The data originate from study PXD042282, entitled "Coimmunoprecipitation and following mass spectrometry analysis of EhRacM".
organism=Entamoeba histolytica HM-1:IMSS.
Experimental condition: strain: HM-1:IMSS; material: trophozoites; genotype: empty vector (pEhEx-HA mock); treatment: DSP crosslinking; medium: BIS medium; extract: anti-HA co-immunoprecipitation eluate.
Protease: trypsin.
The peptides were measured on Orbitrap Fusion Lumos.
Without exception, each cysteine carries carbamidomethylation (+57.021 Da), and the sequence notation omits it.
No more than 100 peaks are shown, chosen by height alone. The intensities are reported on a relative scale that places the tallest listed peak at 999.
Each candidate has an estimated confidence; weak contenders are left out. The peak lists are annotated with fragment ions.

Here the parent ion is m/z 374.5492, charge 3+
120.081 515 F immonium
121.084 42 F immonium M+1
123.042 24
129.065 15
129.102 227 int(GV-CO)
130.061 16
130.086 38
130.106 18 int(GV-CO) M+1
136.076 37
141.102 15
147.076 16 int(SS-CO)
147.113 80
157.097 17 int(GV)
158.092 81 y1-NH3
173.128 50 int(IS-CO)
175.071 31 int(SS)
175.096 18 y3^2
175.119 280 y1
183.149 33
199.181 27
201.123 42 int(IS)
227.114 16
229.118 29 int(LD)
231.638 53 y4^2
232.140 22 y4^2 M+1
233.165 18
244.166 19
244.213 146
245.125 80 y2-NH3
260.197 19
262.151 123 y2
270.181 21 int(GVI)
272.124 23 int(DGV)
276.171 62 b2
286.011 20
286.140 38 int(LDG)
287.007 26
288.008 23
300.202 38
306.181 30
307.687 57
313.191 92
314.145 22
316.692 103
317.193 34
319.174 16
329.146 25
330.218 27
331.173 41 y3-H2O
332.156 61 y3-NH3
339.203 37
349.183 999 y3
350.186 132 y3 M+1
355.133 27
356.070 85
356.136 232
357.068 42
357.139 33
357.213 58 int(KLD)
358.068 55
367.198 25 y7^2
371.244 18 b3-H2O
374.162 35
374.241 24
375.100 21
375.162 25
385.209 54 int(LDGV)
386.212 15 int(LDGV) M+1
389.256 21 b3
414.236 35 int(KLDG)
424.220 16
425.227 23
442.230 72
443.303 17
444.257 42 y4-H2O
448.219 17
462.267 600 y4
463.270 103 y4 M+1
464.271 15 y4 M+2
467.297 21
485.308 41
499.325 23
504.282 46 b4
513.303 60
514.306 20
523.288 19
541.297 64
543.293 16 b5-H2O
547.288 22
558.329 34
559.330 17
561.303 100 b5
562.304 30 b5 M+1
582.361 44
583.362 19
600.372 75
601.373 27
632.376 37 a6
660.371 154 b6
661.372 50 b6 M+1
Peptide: FKLDGVISSR (99%)
Modifications: none
Calculated mass: 1120.6241 Da
Explained intensity: 66%
Backbone bonds with an ion: 8 of 9
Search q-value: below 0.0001
Order not fixed by the main ion series: F1-K2